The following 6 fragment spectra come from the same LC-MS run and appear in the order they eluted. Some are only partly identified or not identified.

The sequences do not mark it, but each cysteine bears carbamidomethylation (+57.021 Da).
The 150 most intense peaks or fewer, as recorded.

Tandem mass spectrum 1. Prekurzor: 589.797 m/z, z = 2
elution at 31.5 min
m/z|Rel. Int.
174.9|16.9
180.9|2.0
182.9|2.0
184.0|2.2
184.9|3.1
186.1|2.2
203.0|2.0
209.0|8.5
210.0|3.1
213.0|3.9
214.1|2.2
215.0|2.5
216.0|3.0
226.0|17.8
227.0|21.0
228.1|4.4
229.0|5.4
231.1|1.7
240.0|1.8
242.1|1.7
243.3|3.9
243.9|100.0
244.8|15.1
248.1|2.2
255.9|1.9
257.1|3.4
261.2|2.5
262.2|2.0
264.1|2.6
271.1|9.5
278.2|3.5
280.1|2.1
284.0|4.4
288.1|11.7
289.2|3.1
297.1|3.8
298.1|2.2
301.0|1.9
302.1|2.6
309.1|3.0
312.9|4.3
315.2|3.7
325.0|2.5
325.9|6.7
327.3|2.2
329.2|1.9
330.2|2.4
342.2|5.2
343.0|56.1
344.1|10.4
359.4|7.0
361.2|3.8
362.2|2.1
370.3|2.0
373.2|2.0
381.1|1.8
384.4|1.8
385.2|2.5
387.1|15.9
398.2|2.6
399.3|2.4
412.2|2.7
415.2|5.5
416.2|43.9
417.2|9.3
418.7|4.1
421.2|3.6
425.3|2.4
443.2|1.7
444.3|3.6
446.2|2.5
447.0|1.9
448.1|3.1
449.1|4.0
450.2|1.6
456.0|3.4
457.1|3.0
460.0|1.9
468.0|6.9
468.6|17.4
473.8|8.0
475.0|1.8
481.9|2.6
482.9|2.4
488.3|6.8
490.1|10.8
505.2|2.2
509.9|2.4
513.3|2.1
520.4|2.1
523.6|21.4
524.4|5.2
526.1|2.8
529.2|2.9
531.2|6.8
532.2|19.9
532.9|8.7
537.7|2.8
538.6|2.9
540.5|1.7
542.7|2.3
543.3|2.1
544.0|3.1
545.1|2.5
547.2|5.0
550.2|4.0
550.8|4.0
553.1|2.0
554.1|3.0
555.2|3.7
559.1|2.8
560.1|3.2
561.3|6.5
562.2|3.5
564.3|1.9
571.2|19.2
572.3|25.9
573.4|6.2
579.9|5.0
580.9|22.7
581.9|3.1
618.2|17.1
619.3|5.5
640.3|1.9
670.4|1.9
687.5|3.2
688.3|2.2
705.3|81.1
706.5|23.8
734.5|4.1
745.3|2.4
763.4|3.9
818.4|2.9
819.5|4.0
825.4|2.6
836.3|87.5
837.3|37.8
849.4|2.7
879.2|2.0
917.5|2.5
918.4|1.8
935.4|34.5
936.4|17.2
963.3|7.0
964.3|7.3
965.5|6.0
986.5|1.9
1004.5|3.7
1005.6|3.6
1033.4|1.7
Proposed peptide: DQVMSSDKLR 99%
Annotated peaks: 174.9: y1+ +R; 288.1: y2+ +L; 416.2: y3+ +K; 531.2: y4+ +D; 618.2: y5+ +S; 705.3: y6+ +S; 836.3: y7+ +M; 935.4: y8+ +V; 468.6: y8++; 532.2: y9++ +Q; 243.9: b2+ +DQ; 343.0: b3+ +V; 271.1: y2-NH3+; 398.2: y3-H2O+; 226.0: b2-H2O+; 227.0: b2-NH3+; 325.9: b3-NH3+; 456.0: b4-H2O+; 544.0: b5-NH3+; 216.0: a2+; 580.9: precursor-H2O++; 417.2: y3+ isotope; 619.3: y5+ isotope; 706.5: y6+ isotope; 837.3: y7+ isotope; 936.4: y8+ isotope

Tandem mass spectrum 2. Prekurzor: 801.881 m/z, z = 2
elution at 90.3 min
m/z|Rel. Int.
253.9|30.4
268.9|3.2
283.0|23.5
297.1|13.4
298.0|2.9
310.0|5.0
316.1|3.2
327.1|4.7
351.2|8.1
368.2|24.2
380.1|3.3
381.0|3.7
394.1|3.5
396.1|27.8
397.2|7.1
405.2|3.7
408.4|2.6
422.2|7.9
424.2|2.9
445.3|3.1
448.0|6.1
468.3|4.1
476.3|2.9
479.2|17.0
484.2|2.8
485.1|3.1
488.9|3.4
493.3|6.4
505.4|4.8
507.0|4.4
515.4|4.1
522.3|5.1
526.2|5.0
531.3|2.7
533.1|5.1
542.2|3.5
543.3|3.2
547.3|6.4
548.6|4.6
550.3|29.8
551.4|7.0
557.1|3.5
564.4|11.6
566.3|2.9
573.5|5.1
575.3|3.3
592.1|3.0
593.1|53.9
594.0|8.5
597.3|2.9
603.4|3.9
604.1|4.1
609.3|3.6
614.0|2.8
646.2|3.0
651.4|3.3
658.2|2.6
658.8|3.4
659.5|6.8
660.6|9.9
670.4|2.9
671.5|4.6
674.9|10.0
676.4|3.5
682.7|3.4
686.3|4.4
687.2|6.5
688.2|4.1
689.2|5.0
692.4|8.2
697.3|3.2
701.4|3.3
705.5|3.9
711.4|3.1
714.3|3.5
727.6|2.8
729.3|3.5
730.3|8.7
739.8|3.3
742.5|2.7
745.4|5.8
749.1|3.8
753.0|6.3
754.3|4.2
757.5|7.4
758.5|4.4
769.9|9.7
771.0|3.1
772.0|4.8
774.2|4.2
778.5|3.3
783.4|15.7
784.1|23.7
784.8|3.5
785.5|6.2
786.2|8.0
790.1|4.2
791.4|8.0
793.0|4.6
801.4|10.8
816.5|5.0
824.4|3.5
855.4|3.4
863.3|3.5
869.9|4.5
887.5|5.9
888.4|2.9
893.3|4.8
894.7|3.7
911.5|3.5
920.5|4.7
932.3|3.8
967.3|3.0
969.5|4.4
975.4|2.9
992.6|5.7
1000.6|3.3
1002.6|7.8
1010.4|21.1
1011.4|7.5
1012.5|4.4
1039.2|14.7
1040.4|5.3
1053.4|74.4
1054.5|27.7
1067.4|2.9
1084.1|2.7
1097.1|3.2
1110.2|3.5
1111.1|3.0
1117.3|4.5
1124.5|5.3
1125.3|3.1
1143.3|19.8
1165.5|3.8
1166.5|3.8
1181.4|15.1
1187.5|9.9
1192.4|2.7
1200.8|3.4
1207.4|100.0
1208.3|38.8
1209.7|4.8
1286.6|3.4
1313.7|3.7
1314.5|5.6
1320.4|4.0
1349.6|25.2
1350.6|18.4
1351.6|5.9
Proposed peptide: GPQLPAPNM[Oxidation]LMM[Oxidation]DR 35%; GPQLPAPNM[Oxidation]LM[Oxidation]MDR 35%; GPQLPAPNMLM[Oxidation]M[Oxidation]DR 20%
These differ only in where the modification sits.
Annotated peaks, taking the likeliest candidate: 1039.2: y8+; 1207.4: y10+ +PA; 1320.4: y11+ +L; 660.6: y11++; 283.0: b3+ +GPQ; 396.1: b4+ +L; 493.3: b5+ +P; 564.4: b6+ +A; 1313.7: b12+; 547.3: b6-NH3+; 368.2: a4+; 397.2: b4+ isotope; 1040.4: y8+ isotope; 1208.3: y10+ isotope

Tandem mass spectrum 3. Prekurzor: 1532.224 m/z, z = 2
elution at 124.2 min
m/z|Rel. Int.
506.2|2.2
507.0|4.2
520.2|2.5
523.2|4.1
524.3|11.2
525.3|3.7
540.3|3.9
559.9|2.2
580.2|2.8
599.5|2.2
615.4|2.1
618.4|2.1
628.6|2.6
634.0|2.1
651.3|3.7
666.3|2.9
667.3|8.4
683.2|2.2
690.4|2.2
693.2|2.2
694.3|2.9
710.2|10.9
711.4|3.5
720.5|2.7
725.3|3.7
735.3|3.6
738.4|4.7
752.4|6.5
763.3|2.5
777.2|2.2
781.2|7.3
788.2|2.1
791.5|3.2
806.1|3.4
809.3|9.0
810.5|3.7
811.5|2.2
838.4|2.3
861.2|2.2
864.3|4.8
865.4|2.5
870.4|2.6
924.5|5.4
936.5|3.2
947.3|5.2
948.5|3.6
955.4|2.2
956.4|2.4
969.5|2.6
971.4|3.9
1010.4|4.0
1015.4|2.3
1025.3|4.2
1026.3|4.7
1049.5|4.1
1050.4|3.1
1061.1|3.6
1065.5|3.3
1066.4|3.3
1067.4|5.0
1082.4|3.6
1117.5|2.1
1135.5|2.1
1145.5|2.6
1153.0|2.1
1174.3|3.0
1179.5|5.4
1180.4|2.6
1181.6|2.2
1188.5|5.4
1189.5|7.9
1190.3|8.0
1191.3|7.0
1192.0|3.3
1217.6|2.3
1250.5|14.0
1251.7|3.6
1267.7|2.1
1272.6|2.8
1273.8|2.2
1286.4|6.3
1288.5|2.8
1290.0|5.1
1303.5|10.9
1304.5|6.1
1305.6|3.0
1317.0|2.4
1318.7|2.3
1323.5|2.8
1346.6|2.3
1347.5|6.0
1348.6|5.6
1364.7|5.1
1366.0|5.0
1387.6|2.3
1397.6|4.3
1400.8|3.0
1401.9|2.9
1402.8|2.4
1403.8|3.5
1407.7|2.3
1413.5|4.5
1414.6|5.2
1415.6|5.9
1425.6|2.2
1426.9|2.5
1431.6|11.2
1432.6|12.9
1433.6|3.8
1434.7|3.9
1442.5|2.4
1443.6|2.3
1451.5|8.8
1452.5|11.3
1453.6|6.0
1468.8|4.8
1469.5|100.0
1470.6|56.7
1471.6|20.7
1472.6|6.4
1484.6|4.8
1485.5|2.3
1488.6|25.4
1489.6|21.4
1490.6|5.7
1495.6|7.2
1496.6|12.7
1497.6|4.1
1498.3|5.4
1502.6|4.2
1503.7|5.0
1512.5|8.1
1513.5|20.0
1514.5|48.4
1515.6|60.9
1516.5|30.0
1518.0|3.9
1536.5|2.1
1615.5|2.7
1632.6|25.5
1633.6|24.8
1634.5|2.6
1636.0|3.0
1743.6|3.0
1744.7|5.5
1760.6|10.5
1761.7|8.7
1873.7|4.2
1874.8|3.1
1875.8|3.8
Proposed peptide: DAYVLAEGQNELQVPM[Oxidation]TYTDAAGNTFTK 90%
Annotated peaks: 667.3: y6+; 809.3: y8+ +AA; 1025.3: y10+ +TD; 1188.5: y11+ +Y; 1632.6: y15+; 1760.6: y16+ +Q; 1873.7: y17+ +L; 947.3: b9+; 1190.3: b11+ +NE; 1303.5: b12+ +L; 1431.6: b13+ +Q; 1515.6: y14-H2O+; 1286.4: b12-NH3+; 1413.5: b13-H2O+; 1414.6: b13-NH3+; 1512.5: b14-H2O+; 1513.5: b14-NH3+; 1191.3: b11+ isotope; 1304.5: b12+ isotope; 1516.5: y14-H2O+ isotope; 1633.6: y15+ isotope; 1761.7: y16+ isotope; 1874.8: y17+ isotope

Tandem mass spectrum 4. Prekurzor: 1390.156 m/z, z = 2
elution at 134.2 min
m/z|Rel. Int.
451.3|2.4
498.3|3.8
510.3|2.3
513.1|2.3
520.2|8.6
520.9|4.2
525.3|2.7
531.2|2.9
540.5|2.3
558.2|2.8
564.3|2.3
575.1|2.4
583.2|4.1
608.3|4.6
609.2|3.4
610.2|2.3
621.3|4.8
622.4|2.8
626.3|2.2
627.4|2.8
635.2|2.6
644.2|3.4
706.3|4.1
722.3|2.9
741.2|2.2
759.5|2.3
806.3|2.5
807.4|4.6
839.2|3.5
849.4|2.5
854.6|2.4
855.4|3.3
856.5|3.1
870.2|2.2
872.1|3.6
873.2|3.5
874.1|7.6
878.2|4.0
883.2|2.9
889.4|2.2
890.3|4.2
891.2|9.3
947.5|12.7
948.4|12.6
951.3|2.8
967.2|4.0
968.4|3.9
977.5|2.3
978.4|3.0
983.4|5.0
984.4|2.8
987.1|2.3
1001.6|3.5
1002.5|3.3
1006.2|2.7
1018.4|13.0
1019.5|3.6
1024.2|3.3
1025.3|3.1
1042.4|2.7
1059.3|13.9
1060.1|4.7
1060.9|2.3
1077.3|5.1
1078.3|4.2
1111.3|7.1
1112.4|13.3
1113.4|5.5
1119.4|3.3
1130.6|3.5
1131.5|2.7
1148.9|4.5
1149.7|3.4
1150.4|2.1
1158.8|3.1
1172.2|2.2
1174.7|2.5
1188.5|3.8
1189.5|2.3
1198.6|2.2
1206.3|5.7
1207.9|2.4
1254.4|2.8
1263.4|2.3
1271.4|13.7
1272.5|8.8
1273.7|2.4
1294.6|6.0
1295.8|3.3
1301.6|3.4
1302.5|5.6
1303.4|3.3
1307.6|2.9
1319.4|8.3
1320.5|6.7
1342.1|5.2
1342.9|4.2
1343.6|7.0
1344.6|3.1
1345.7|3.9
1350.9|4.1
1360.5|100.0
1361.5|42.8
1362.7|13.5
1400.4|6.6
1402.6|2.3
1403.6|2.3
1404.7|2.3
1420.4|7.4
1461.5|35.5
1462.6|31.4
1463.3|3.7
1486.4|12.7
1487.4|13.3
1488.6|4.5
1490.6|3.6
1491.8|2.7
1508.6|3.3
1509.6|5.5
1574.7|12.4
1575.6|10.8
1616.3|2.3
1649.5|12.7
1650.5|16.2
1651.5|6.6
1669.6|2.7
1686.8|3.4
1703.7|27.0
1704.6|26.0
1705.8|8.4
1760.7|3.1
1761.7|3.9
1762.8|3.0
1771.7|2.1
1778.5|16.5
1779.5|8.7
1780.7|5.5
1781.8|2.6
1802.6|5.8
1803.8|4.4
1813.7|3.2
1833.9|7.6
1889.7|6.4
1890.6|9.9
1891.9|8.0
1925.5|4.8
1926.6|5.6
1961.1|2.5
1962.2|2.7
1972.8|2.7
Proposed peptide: TSQLITPLFEYSGACSGCGETPYIK 99%
Annotated peaks: 520.2: y4+; 621.3: y5+ +T; 807.4: y7+ +GE; 967.2: y8+ +C; 1024.2: y9+ +G; 1111.3: y10+ +S; 1271.4: y11+ +C; 1486.4: y14+ +SGA; 1649.5: y15+ +Y; 1778.5: y16+ +E; 644.2: b6+; 741.2: b7+ +P; 1130.6: b10+ +LFE; 1508.6: b14+; 1972.8: b18+; 1254.4: y11-NH3+; 1059.3: y19-H2O++; 626.3: b6-H2O+; 983.4: b9-H2O+; 1112.4: b10-H2O+; 1420.4: b13-NH3+; 1490.6: b14-H2O+; 1650.5: b15-H2O+; 1131.5: b10+ isotope; 1272.5: y11+ isotope; 1487.4: y14+ isotope; 1491.8: b14-H2O+ isotope; 1779.5: y16+ isotope

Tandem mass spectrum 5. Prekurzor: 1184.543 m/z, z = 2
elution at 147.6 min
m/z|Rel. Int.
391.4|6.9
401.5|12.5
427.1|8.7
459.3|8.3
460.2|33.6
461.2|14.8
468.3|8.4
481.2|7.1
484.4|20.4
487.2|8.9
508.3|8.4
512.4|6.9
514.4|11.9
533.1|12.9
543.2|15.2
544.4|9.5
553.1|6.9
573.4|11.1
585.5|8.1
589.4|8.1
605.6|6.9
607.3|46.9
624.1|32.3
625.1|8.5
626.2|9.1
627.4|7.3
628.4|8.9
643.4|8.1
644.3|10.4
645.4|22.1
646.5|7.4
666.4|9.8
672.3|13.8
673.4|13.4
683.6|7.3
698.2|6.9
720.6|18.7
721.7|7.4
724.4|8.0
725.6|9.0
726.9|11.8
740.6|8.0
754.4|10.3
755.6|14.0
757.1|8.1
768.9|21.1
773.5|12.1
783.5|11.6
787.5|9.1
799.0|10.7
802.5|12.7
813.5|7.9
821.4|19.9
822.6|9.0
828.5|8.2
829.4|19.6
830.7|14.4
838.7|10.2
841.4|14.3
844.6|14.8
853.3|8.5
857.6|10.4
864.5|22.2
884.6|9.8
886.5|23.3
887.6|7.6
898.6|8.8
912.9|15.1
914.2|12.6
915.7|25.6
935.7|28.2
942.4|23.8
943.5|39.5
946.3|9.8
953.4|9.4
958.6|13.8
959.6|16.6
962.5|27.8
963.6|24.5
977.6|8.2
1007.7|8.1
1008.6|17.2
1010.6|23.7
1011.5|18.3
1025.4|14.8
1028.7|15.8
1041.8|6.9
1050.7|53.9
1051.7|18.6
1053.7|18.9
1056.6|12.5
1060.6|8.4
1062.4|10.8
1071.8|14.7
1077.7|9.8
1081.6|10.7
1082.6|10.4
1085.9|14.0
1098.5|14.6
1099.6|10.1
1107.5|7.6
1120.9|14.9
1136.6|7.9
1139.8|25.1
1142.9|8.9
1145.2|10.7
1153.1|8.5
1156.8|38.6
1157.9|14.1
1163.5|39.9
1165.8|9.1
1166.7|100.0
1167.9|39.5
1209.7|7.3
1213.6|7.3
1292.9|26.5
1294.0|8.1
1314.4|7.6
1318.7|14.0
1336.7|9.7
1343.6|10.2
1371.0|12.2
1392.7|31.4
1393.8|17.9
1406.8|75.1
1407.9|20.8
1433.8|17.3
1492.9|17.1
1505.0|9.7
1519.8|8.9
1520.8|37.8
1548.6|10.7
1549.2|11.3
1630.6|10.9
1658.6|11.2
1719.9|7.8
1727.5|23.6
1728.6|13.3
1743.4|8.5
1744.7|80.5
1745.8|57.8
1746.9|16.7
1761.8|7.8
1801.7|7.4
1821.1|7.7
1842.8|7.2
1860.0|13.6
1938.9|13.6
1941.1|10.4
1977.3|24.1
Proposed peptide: M[Oxidation]MCANPQLNELDNTISEMLK 75%; MM[Oxidation]CANPQLNELDNTISEMLK 15%
These differ only in where the modification sits.
Annotated peaks, taking the likeliest candidate: 391.4: y3+ +MLK; 607.3: y5+ +SE; 720.6: y6+ +I; 821.4: y7+ +T; 935.7: y8+ +N; 1050.7: y9+ +D; 1163.5: y10+ +L; 1292.9: y11+ +E; 1406.8: y12+ +N; 1519.8: y13+ +L; 1744.7: y15+ +PQ; 624.1: b5+; 962.5: b8+ +PQL; 1318.7: b11+ +NEL; 1433.8: b12+ +D; 1761.8: b15+ +NTI; 589.4: y5-H2O+; 625.1: b5+ isotope; 721.7: y6+ isotope; 822.6: y7+ isotope; 1051.7: y9+ isotope; 1294.0: y11+ isotope; 1407.9: y12+ isotope; 1745.8: y15+ isotope

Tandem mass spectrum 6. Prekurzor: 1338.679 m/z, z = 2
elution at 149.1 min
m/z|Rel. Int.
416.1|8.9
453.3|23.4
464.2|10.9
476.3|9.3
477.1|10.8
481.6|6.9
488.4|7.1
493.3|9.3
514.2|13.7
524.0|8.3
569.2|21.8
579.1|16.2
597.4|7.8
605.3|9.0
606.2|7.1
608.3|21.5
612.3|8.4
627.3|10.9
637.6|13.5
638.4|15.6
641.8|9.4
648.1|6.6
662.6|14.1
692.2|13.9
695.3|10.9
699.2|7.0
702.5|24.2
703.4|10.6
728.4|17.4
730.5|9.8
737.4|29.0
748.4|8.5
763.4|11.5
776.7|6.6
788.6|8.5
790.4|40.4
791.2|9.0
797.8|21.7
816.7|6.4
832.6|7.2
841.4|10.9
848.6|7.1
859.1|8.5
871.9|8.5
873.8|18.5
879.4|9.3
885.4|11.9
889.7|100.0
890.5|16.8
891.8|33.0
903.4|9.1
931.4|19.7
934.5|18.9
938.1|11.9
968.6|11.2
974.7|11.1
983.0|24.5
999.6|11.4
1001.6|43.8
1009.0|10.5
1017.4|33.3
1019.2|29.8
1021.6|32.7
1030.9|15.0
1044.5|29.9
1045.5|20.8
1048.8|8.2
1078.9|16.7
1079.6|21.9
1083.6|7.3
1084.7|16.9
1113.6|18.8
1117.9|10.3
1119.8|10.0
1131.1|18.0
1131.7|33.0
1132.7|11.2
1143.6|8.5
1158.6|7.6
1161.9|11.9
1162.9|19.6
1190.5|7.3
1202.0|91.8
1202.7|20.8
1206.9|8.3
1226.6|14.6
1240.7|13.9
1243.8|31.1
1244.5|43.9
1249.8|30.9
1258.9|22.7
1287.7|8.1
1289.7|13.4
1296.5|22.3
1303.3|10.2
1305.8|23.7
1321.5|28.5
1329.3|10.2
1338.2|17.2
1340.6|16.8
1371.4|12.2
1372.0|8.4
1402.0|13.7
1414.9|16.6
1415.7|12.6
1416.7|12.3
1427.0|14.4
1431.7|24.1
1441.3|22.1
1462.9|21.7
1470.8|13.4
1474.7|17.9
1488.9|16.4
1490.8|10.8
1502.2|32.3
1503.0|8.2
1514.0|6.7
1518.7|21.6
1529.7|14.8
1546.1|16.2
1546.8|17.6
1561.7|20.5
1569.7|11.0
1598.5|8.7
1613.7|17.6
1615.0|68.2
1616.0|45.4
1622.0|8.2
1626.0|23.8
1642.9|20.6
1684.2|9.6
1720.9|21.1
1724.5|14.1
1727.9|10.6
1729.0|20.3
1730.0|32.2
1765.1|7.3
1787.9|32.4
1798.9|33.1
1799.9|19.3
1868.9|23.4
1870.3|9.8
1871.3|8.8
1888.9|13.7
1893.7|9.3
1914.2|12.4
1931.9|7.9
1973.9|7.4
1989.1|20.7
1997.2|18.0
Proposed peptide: SVSPGM[Oxidation]STDALNQEILQVSSQLLDK 98%
Annotated peaks: 488.4: y4+; 790.4: y7+ +SSQ; 889.7: y8+ +V; 1017.4: y9+ +Q; 1243.8: y11+ +IL; 1615.0: y14+ +NQE; 1727.9: y15+ +L; 1798.9: y16+ +A; 1914.2: y17+ +D; 1202.0: y22++; 763.4: b8+; 1546.8: b15+; 1787.9: b17+ +LQ; 1973.9: b19+ +VS; 1113.6: y10-NH3+; 931.4: b10-H2O+; 1044.5: b11-H2O+; 1158.6: b12-H2O+; 1415.7: b14-H2O+; 1529.7: b15-NH3+; 1642.9: b16-NH3+; 1868.9: b18-H2O+; 890.5: y8+ isotope; 1045.5: b11-H2O+ isotope; 1616.0: y14+ isotope; 1799.9: y16+ isotope

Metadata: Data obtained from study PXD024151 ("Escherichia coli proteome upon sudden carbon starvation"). The sample originates from Escherichia coli. Cells lysed in urea/SDS with bead beating, reduced, alkylated, S-trap trypsin digestion, C18 desalting; nano reversed-phase C18 LC, 150 min gradient, LTQ Orbitrap Elite data-dependent top-20 CID. Experimental condition: material: cells. Digestion protease: trypsin. Measured on LTQ Orbitrap Elite (CID). Fragment masses are of low resolution, good to about 0.5 m/z.